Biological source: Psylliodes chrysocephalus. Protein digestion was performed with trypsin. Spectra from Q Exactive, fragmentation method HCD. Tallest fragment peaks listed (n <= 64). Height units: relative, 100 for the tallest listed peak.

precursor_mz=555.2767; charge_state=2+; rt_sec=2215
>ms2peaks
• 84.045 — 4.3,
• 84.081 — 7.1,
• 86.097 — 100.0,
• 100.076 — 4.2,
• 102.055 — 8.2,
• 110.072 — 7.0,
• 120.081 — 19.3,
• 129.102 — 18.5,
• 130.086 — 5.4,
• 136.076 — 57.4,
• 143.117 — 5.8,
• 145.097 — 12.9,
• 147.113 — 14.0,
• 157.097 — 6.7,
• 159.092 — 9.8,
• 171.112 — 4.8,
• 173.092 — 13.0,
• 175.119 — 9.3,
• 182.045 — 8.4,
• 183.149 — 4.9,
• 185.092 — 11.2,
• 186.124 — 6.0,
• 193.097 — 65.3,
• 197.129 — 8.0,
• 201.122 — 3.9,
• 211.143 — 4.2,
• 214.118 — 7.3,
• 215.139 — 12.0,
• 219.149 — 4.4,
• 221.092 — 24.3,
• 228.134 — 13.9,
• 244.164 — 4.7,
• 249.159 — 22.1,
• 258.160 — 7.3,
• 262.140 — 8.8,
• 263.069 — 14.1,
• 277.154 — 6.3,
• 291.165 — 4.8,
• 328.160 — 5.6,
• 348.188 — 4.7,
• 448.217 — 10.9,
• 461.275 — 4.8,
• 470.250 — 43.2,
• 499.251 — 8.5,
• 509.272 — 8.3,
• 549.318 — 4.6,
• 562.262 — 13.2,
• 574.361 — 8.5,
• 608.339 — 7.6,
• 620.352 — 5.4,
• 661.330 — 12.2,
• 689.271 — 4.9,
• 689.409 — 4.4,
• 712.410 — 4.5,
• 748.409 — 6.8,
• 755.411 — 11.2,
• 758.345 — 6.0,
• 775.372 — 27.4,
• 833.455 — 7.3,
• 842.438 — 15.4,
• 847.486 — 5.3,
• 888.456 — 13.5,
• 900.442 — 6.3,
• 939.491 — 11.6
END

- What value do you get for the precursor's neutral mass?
  Evaluating 2 × (m/z − 1.00728) gives 1108.539 Da.

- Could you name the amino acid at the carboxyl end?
  Arginine, written R.

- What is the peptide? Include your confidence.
  DM[+15.9949]VQAGFLGR
Match confidence: near certain
Close rivals: none

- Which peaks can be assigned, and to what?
  84.045 -> imm Q-NH3, 86.097 -> imm L/I, 120.081 -> imm F, 175.119 -> y1, 263.069 -> b2, 549.318 -> y5, 620.352 -> y6, 748.409 -> y7, 847.486 -> y8

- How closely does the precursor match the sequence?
  Theoretical m/z 555.2740; mass error +4.8 ppm.

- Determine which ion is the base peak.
  At m/z 86.097 the ion is imm L/I, which denotes the immonium ion of leucine or isoleucine.